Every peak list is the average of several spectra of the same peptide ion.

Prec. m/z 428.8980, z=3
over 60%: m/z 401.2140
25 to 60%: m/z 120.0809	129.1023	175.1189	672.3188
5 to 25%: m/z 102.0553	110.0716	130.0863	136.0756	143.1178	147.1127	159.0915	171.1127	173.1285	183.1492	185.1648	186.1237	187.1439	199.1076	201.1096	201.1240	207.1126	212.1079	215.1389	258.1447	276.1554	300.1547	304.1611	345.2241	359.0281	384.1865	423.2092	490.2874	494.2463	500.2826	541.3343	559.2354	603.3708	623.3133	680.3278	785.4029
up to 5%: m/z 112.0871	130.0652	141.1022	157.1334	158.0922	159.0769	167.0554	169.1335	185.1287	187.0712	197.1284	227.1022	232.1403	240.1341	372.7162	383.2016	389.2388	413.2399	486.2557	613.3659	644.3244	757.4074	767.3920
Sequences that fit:
#1 DEKGELLVPER: 0.99
Share of listed intensity explained: 41%
Cleavages seen: 6 of 10
Protein: Type II NADH:quinone oxidoreductase (ndh, P00393)
Position in protein: 101-111
Taxon: Escherichia coli
Identified fragments:
ion	m/z
E immonium	102.06
R-NH3 immonium	112.09
y1-NH3	158.09
y1	175.12
y3++	201.11
internal GEL	300.15
y2	304.16
y3-H2O	383.20
y3-NH3	384.19
y3	401.21
internal GELL	413.24
y4	500.28
b5	559.24
y5	613.37
a6	644.32
b6	672.32
a7	757.41
b7-H2O	767.39
b7	785.40

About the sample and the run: The material is from Escherichia coli. Fragmentation used: HCD.